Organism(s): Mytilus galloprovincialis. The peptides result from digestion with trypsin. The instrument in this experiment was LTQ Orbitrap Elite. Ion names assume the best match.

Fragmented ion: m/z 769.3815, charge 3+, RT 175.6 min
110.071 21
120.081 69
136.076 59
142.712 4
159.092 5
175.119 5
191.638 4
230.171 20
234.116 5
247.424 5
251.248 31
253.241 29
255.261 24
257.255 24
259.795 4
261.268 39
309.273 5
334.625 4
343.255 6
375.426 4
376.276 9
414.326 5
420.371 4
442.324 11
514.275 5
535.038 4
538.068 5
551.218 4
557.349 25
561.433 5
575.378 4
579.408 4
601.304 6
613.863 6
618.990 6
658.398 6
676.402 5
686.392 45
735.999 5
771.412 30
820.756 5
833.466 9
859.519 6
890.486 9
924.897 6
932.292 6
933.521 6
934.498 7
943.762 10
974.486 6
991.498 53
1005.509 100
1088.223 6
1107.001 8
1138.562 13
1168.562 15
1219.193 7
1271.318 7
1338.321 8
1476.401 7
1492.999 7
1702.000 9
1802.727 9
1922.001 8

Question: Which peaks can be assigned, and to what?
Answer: y1 +R (175.12), y4 +HTT (514.28), y5 +S (601.30), y7 +GI (771.41), y9 +GY (991.50), y10 +F (1138.56), b1 +(+229.16)-L (343.26), b2 +V (442.32), b3 +D (557.35), b4 +E (686.39), b5 +F (833.47), b6 +G (890.49), b7 +D (1005.51), b8 +Y (1168.56), a2 (414.33), a4 (658.40), Imm-H (110.07), Imm-F (120.08), Imm-Y (136.08), intact tag (230.17)

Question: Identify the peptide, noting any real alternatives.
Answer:
#1 (+229.16)-LVDEFGDYFGYGISHTTR - 99%

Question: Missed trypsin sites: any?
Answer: There are none.

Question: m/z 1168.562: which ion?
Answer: m/z 1168.562: b8, the first 8 residues (LVDEFGDY), charge 1+.

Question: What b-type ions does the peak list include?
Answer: b1, b2, b3, b4, b5, b6, b7 and b8.

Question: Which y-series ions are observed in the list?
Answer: y1, y4, y5, y7, y9 and y10.